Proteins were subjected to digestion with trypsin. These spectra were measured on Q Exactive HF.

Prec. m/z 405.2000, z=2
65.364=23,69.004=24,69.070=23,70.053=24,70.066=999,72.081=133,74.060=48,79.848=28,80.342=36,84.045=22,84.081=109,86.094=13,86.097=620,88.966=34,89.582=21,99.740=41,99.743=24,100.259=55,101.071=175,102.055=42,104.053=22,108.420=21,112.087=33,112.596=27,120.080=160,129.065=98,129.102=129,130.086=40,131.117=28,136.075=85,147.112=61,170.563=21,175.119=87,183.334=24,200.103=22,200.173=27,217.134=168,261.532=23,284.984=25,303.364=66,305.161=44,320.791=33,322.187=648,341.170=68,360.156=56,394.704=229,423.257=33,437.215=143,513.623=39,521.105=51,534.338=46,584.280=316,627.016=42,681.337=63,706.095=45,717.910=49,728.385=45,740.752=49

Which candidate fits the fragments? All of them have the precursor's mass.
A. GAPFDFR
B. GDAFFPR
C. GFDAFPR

GAPFDFR (A).

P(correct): 98%
Peak identities:
| m/z | ion |
|---|---|
| 70.066 | imm P |
| 101.071 | a2 |
| 112.087 | imm R-NH3 |
| 120.080 | imm F |
| 129.065 | b2 |
| 175.119 | y1 |
| 305.161 | y2-NH3 |
| 322.187 | y2 |
| 341.170 | y5^2 |
| 360.156 | internal-PFD |
| 437.215 | y3 |
| 584.280 | y4 |
| 681.337 | y5 |